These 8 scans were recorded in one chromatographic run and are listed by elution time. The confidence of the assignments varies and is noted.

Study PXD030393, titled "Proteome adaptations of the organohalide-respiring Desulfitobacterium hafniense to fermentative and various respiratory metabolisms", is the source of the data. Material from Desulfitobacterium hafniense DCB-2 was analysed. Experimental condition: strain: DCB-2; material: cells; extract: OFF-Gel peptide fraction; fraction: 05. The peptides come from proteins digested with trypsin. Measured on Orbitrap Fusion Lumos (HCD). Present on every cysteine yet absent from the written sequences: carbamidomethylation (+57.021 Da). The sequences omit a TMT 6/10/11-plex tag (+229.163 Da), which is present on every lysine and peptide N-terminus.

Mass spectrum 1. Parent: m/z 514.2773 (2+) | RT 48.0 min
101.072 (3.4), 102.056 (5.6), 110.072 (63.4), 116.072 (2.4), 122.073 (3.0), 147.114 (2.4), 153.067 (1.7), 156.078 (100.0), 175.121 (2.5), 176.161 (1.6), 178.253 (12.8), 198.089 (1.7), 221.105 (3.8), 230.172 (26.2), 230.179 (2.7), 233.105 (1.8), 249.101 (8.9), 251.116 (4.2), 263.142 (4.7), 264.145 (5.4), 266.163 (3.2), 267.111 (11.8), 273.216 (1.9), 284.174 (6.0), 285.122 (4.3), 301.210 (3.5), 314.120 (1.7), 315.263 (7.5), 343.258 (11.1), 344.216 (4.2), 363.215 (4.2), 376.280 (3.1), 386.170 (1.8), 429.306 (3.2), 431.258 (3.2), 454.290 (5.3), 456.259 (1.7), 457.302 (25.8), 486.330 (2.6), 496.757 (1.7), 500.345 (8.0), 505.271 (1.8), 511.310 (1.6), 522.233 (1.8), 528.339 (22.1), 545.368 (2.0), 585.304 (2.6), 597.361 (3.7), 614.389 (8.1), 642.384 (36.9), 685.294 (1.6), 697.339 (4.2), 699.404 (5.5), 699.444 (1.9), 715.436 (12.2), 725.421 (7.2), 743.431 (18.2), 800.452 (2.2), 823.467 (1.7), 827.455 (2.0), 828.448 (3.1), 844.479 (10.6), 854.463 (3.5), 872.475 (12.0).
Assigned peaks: 156.078 = y1 +H; 285.122 = y2 +E; 386.170 = y3 +T; 685.294 = y6 +NAN; 343.258 = b1 +I; 457.302 = b2 +N; 528.339 = b3 +A; 642.384 = b4 +N; 743.431 = b5 +T; 872.475 = b6 +E; 267.111 = y2-H2O; 511.310 = b3-NH3; 725.421 = b5-H2O; 854.463 = b6-H2O; 315.263 = a1; 429.306 = a2; 500.345 = a3; 614.389 = a4; 715.436 = a5; 844.479 = a6; 505.271 = precursor-H2O^2; 102.056 = Imm-E; 110.072 = Imm-H; 230.172 = intact tag
ID: INANTEH
Certainty: 0.98
Protein's organism: Desulfitobacterium hafniense
Observed mass: 1026.540 Da

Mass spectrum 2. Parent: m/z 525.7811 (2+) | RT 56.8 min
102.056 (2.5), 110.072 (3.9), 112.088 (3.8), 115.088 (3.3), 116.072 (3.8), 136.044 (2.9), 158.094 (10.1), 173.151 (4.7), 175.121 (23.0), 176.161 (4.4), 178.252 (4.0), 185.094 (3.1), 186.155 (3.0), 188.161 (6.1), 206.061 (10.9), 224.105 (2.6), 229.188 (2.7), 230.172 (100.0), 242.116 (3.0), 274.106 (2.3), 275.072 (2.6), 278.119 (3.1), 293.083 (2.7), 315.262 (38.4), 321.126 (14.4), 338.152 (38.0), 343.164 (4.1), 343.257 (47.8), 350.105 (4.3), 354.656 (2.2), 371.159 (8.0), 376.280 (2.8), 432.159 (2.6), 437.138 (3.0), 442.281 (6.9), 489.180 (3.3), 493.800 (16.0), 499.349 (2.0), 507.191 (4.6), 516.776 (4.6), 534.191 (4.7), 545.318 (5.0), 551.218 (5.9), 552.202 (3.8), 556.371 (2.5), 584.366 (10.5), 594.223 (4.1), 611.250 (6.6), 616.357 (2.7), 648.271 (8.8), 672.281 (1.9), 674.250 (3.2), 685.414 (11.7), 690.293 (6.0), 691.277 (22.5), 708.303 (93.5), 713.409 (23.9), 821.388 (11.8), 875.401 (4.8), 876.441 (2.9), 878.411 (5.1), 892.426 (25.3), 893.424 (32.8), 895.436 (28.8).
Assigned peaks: 175.121 = y1 +R; 338.152 = y2 +M(+31.99); 611.250 = y5 +SGE; 708.303 = y6 +P; 354.656 = y6^2; 343.257 = b1 +L; 584.366 = b4 +PSG; 713.409 = b5 +E; 876.441 = b6 +M(+31.99); 158.094 = y1-NH3; 321.126 = y2-NH3; 507.191 = y4-NH3; 594.223 = y5-NH3; 690.293 = y6-H2O; 691.277 = y6-NH3; 315.262 = a1; 499.349 = a3; 556.371 = a4; 685.414 = a5; 516.776 = precursor-H2O^2; 185.094 = int. PS; 224.105 = int. PSG-H2O; 242.116 = int. PSG; 274.106 = int. SGE; 275.072 = int. EM(+31.99)-H2O; 293.083 = int. EM(+31.99); 350.105 = int. GEM(+31.99); 371.159 = int. PSGE; 437.138 = int. SGEM(+31.99); 534.191 = int. PSGEM(+31.99); 102.056 = Imm-E; 112.088 = Imm-R-NH3; 230.172 = intact tag
ID: LPSGEM(+31.99)R
Certainty: 0.90
Protein's organism: Desulfitobacterium hafniense
Observed mass: 1049.548 Da

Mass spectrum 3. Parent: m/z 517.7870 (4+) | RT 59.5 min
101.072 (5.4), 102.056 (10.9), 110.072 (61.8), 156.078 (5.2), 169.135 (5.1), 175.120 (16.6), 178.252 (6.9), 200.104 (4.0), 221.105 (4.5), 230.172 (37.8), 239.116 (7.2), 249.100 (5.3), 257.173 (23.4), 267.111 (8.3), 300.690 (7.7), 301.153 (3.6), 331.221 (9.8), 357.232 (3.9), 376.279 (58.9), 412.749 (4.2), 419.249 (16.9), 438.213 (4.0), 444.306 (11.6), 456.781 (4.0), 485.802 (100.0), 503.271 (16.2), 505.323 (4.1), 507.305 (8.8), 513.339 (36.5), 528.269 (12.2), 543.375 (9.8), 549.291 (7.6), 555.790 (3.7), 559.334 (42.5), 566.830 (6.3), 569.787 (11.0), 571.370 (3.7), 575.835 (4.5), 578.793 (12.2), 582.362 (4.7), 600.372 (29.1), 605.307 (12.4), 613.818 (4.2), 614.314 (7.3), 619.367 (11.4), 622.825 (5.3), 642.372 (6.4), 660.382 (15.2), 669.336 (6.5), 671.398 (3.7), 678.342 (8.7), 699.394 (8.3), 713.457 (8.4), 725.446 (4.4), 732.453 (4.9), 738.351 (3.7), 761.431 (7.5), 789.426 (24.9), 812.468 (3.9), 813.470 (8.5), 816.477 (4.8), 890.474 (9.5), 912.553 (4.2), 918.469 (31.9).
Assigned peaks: 376.279 = y1 +K; 513.339 = y2 +H; 257.173 = y2^2; 600.372 = y3 +S; 300.690 = y3^2; 713.457 = y4 +L; 357.232 = y4^2; 912.553 = y6 +AQ; 456.781 = y6^2; 507.305 = y7^2 +T; 575.835 = y8^2 +H; 331.221 = b1 +T; 444.306 = b2 +I; 559.334 = b3 +D; 660.382 = b4 +T; 789.426 = b5 +E; 918.469 = b6 +E; 528.269 = b7^2 +H; 578.793 = b8^2 +T; 614.314 = b9^2 +A; 678.342 = b10^2 +Q; 582.362 = y3-H2O; 412.749 = y5-NH3^2; 566.830 = y8-H2O^2; 642.372 = b4-H2O; 569.787 = b8-H2O^2; 605.307 = b9-H2O^2; 669.336 = b10-H2O^2; 761.431 = a5; 890.474 = a6; 200.104 = int. AQ; 221.105 = int. HT-H2O; 239.116 = int. HT; 249.100 = int. EH-H2O; 267.111 = int. EH; 301.153 = int. TAQ; 438.213 = int. HTAQ; 101.072 = Imm-Q; 102.056 = Imm-E; 110.072 = Imm-H; 230.172 = intact tag
ID: TIDTEEHTAQLSHK
Certainty: 0.99
Protein's organism: Desulfitobacterium hafniense
Observed mass: 2067.119 Da

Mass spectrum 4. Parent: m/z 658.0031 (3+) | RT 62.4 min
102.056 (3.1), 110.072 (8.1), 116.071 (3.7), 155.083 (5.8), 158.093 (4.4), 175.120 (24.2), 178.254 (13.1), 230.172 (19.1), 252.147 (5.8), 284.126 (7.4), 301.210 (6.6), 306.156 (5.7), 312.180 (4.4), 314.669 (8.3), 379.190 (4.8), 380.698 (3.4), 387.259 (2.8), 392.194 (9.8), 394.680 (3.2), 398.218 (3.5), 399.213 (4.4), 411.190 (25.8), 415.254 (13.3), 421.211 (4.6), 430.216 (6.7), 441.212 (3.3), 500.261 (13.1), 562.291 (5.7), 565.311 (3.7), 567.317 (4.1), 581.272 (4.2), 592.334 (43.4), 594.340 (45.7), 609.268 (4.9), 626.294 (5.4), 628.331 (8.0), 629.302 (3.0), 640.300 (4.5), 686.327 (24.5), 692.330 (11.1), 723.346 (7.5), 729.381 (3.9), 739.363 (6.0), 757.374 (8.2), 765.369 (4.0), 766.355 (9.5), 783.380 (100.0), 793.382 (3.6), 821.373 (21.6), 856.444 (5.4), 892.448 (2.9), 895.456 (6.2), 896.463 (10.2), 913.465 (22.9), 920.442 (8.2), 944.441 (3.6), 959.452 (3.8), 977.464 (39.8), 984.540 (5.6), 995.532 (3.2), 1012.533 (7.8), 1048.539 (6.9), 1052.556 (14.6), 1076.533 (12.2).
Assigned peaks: 175.120 = y1 +R; 312.180 = y2 +H; 399.213 = y3 +S; 500.261 = y4 +T; 629.302 = y5 +E; 686.327 = y6 +G; 783.380 = y7 +P; 392.194 = y7^2; 896.463 = y8 +I; 995.532 = y9 +V; 1052.556 = y10 +G; 301.210 = b1 +A; 415.254 = b2 +N; 692.330 = b4 +M(+31.99)N; 821.373 = b5 +E; 920.442 = b6 +V; 977.464 = b7 +G; 1076.533 = b8 +V; 158.093 = y1-NH3; 765.369 = y7-H2O; 766.355 = y7-NH3; 567.317 = y11-H2O^2; 959.452 = b7-H2O; 387.259 = a2; 793.382 = a5; 892.448 = a6; 1048.539 = a8; 155.083 = int. PG; 284.126 = int. PGE; 609.268 = int. PGETSH; 102.056 = Imm-E; 110.072 = Imm-H; 230.172 = intact tag
ID: ANM(+31.99)NEVGVIPGETSHR
Certainty: 0.90
Protein's organism: Desulfitobacterium hafniense
Observed mass: 1970.987 Da

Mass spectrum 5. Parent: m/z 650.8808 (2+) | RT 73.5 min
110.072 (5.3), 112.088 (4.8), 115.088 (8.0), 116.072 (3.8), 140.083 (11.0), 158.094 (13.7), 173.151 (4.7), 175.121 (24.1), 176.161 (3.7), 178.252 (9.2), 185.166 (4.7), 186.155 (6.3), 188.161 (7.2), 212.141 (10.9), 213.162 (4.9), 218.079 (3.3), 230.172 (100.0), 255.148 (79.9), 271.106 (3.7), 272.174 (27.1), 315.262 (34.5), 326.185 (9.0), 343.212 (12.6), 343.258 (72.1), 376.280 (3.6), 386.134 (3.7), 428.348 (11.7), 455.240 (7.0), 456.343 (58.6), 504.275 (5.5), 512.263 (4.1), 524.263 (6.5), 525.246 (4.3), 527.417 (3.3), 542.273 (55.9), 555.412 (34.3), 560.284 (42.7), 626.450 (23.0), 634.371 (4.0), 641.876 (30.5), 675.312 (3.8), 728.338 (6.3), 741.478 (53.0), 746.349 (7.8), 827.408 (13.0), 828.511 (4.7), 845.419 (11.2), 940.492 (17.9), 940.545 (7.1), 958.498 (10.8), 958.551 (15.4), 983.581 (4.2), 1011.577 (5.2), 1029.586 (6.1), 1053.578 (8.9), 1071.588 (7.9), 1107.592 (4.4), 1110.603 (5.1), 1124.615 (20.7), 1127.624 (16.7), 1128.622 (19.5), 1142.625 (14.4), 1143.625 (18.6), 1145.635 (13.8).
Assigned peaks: -
ID: no confident match
Observed mass: 1299.747 Da

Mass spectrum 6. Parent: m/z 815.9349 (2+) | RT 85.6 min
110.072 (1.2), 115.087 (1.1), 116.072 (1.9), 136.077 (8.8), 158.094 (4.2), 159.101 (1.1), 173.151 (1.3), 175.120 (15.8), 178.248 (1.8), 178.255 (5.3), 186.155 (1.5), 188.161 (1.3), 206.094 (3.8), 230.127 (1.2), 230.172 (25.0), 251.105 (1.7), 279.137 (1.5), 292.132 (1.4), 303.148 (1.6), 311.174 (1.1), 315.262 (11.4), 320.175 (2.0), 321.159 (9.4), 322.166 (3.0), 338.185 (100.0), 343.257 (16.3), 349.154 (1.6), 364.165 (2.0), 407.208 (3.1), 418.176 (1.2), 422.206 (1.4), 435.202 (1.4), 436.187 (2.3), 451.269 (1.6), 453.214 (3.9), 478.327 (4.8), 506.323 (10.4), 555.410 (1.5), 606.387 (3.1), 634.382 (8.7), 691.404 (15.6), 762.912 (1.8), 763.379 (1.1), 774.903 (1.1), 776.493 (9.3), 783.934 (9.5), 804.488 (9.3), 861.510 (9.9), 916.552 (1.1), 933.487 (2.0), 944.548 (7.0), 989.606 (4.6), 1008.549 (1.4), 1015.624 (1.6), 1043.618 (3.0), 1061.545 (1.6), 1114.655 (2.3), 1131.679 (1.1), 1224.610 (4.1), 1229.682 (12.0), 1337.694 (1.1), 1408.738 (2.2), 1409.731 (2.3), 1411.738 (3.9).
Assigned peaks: 175.120 = y1 +R; 338.185 = y2 +Y; 453.214 = y3 +N(+0.98); 343.257 = b1 +L; 506.323 = b2 +Y; 634.382 = b3 +Q; 691.404 = b4 +G; 804.488 = b5 +I; 861.510 = b6 +G; 1008.549 = b7 +M(+15.99); 158.094 = y1-NH3; 320.175 = y2-H2O; 321.159 = y2-NH3; 435.202 = y3-H2O; 436.187 = y3-NH3; 763.379 = y7-CH4SO; 933.487 = y9-CH4SO; 1061.545 = y10-CH4SO; 1224.610 = y11-CH4SO; 944.548 = b7-CH4SO; 1043.618 = b8-CH4SO; 1114.655 = b9-CH4SO; 1229.682 = b10-CH4SO; 315.262 = a1; 478.327 = a2; 606.387 = a3; 776.493 = a5; 783.934 = precursor-CH4SO^2; 292.132 = int. YQ; 349.154 = int. YQG; 136.077 = Imm-Y; 230.172 = intact tag
ID: LYQGIGM(+15.99)VAN(+0.98)YR
Certainty: 0.99
Protein's organism: Desulfitobacterium hafniense
Observed mass: 1629.855 Da

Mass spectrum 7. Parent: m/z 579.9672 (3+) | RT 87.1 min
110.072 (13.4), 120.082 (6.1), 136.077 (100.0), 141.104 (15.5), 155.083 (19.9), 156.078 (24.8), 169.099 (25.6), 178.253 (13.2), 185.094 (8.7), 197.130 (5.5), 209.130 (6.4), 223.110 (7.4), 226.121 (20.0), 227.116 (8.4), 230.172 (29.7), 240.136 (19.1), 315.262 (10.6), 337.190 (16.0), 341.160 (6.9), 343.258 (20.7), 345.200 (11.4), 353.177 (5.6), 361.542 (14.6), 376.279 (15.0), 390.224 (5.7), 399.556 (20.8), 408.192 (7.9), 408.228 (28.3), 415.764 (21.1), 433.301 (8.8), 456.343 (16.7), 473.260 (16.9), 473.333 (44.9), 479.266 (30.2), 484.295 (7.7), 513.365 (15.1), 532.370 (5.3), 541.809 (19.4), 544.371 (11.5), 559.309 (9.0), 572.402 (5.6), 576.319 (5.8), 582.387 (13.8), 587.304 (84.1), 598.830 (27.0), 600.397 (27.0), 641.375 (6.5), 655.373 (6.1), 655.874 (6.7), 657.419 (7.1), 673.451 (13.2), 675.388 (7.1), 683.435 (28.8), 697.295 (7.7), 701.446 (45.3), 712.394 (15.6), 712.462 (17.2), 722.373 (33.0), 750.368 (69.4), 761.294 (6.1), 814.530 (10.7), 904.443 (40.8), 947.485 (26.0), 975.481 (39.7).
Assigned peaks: 156.078 = y1 +H; 227.116 = y2 +A; 341.160 = y3 +N; 761.294 = y7; 343.258 = b1 +I; 456.343 = b2 +I; 513.365 = b3 +G; 600.397 = b4 +S; 701.446 = b5 +T; 814.530 = b6 +I; 697.295 = y7-CH4SO; 582.387 = b4-H2O; 683.435 = b5-H2O; 315.262 = a1; 572.402 = a4; 673.451 = a5; 110.072 = Imm-H; 136.077 = Imm-Y; 230.172 = intact tag
ID: IIGSTIYSDAM(+15.99)NAH
Certainty: 0.99
Protein's organism: Desulfitobacterium hafniense
Observed mass: 1736.880 Da

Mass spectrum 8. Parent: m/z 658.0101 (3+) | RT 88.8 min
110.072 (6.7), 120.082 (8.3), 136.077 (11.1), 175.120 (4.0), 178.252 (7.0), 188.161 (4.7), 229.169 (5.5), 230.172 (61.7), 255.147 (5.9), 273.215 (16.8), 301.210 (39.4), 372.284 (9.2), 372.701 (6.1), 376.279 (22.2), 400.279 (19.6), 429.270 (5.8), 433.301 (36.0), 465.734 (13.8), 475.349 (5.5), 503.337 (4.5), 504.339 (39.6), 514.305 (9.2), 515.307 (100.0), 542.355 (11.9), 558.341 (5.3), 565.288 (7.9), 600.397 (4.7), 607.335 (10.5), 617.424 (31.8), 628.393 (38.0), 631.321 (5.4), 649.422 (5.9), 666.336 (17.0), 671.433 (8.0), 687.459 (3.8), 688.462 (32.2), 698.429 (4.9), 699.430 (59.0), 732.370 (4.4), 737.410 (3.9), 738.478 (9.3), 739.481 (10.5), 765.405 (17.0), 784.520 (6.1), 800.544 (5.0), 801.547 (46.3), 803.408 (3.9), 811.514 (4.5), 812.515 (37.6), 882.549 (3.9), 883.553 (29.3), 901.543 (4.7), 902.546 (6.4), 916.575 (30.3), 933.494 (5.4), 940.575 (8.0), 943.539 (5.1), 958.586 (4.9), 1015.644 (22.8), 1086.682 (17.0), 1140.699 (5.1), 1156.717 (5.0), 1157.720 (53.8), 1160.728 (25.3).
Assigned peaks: -
ID: unidentified
Observed mass: 1971.008 Da